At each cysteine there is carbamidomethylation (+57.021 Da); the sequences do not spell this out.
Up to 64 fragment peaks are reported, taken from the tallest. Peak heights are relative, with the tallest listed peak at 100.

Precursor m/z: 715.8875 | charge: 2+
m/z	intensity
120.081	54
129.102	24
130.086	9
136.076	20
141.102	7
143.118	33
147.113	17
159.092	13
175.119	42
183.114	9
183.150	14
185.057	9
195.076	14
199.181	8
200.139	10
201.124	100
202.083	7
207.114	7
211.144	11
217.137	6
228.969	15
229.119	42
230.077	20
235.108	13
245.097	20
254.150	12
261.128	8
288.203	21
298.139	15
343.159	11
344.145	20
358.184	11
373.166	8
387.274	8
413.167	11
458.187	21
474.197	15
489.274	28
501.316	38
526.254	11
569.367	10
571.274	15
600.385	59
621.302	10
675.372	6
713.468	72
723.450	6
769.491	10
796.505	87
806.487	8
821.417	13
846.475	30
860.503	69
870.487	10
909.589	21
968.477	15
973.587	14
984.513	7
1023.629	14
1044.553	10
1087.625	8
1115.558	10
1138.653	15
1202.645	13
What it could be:
* DLDNIM[+15.9949]IVNVLR (confidence 99%)
Modified residues: oxidation on M6
Precursor neutral mass: 1429.760 Da
Order not fixed by the main ion series: D1-L2
Fragment matches:
120.081	54	unassigned
129.102	24	unassigned
130.086	9	unassigned
136.076	20	unassigned
141.102	7	unassigned
143.118	33	unassigned
147.113	17	unassigned
159.092	13	unassigned
175.119	42	y1
183.114	9	unassigned
183.150	14	unassigned
185.057	9	unassigned
195.076	14	unassigned
199.181	8	unassigned
200.139	10	unassigned
201.124	100	a2
202.083	7	int. DN-CO
207.114	7	unassigned
211.144	11	unassigned
217.137	6	unassigned
228.969	15	unassigned
229.119	42	b2
230.077	20	int. DN
235.108	13	unassigned
245.097	20	unassigned
254.150	12	unassigned
261.128	8	int. IM[+15.9949]
288.203	21	y2
298.139	15	unassigned
343.159	11	unassigned
344.145	20	b3
358.184	11	unassigned
373.166	8	unassigned
387.274	8	y3
413.167	11	unassigned
458.187	21	b4
474.197	15	unassigned
489.274	28	unassigned
501.316	38	y4
526.254	11	unassigned
569.367	10	unassigned
571.274	15	b5
600.385	59	y5
621.302	10	unassigned
675.372	6	unassigned
713.468	72	y6
723.450	6	unassigned
769.491	10	unassigned
796.505	87	y7-CH4SO
806.487	8	unassigned
821.417	13	unassigned
846.475	30	unassigned
860.503	69	y7
870.487	10	unassigned
909.589	21	y8-CH4SO
968.477	15	unassigned
973.587	14	y8
984.513	7	unassigned
1023.629	14	y9-CH4SO
1044.553	10	unassigned
1087.625	8	y9
1115.558	10	unassigned
1138.653	15	y10-CH4SO
1202.645	13	y10

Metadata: Recorded for this sample: organism: Metallosphaera javensis; material: whole cells; treatment: none (host monoculture). Proteins were cut into peptides with trypsin. Instrument used: Orbitrap Exploris 480. Fragmentation used: HCD.